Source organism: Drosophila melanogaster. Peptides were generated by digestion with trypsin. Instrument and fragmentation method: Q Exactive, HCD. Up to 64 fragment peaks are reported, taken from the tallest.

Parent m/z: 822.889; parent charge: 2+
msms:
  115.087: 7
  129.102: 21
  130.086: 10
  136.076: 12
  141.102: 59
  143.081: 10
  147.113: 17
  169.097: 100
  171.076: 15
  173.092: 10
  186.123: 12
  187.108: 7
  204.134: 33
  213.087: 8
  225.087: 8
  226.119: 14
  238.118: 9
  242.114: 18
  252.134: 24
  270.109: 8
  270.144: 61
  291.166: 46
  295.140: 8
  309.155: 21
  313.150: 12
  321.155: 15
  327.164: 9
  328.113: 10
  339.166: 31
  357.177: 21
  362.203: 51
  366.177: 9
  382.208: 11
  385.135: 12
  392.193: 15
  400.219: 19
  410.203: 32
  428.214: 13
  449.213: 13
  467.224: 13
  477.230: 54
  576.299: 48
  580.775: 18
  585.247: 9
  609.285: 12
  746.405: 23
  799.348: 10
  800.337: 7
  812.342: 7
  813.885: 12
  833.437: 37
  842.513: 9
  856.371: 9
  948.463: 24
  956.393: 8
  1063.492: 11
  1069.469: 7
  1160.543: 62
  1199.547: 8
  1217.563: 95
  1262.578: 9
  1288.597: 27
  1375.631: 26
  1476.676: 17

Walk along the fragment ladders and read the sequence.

Precursor record: m/z 822.889 | charge 2+ | neutral mass 1643.763 Da.

The y-ion series, read from the C-terminus, with a start of 19.018 (water plus a proton):
y1 147.113: +128.095 = K
y2 204.134: +57.021 = G
y3 291.166: +87.032 = S
y4 362.203: +71.037 = A
y5 477.230: +115.027 = D
y6 576.299: +99.069 = V
y8 746.405: +170.106 = a gap consistent with A + V, or G + L/I
y9 833.437: +87.032 = S
y10 948.463: +115.026 = D
y11 1063.492: +115.029 = D
y12 1160.543: +97.051 = P
y13 1217.563: +57.020 = G
y14 1288.597: +71.034 = A
y15 1375.631: +87.034 = S
y16 1476.676: +101.045 = T
Difference between MH+ and the last y ion: 168.09 = a gap consistent with A + P

b ladder from the N-terminus, baseline proton = 1.007:
b2 169.097: +168.090 = a gap consistent with A + P
b3 270.144: +101.047 = T
b4 357.177: +87.033 = S
b5 428.214: +71.037 = A
b? 812.342: +384.128 = residues left unassigned
b? 956.393: +144.051 = a gap consistent with G + S
b? 1069.469: +113.076 = L/I

From b 956.393, y 746.405 and the neutral mass: 57.02 = G

These steps get as far as <168.090>TSAGPDDSGLVDASGK, leaving the gaps open. I and L are not distinguished.

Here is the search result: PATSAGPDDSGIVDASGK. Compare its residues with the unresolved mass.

168.090 = PA (calculated 168.090)
The peptide's calculated mass is 1643.764 Da.

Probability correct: 99%
Marked peaks:
129.102,y1-H2O
130.086,y1-NH3
141.102,a2
147.113,y1
169.097,b2
173.092,int AT
186.123,y2-H2O
187.108,y2-NH3
204.134,y2
213.087,int PD
226.119,int AGP
252.134,b3-H2O
270.109,int GPD
270.144,b3
291.166,y3
313.150,int SAGP
328.113,int PDD
339.166,b4-H2O
357.177,b4
362.203,y4
385.135,int GPDD
400.219,a5
410.203,b5-H2O
428.214,b5
467.224,b6-H2O
477.230,y5
576.299,y6
580.775,y12^2+
585.247,int PDDSGI
609.285,y13^2+
746.405,y8
812.342,b9
813.885,precursor-H2O^2+
833.437,y9
948.463,y10
956.393,b11
1063.492,y11
1069.469,b12
1160.543,y12
1199.547,y13-H2O
1217.563,y13
1288.597,y14
1375.631,y15
1476.676,y16